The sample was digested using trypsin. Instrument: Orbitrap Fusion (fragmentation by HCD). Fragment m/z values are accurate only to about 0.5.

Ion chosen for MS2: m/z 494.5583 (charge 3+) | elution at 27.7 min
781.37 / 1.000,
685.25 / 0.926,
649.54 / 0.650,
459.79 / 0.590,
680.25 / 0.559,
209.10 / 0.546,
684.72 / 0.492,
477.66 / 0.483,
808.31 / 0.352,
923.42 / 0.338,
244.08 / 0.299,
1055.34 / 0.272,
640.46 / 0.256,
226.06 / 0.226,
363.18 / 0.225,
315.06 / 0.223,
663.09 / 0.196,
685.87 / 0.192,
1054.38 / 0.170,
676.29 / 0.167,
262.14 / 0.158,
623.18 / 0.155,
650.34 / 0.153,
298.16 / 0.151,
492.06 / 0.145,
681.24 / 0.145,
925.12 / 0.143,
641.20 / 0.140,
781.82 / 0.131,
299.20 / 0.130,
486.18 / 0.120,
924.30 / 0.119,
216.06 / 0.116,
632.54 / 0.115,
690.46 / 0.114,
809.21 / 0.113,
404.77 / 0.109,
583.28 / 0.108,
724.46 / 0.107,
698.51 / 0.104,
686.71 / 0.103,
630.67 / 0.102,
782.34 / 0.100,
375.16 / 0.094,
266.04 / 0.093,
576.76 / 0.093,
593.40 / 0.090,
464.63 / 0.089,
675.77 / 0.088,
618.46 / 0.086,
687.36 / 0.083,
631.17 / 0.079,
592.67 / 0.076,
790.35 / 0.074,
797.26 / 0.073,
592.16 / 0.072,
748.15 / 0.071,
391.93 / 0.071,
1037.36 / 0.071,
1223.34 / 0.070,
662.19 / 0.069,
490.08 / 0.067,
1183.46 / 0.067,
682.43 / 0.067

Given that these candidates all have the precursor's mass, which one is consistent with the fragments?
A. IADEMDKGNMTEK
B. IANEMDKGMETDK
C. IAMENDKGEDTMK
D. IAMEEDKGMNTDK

B fits best. Matching b and y ions: 4 for A, 14 for B, 9 for C and 7 for D.

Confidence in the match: 99%
Fragment matches:
  262.14 y2
  363.18 y3
  492.06 y4
  623.18 y5
  680.25 y6
  808.31 y7
  404.77 y7++
  923.42 y8
  1054.38 y9
  1183.46 y10
  592.67 y10++
  649.54 y11++
  685.25 y12++
  244.08 y2-H2O
  662.19 y6-H2O
  790.35 y7-H2O
  1037.36 y9-NH3
  583.28 y10-H2O++
  675.77 y12-H2O++
  681.24 y6 isotope
  809.21 y7 isotope
  924.30 y8 isotope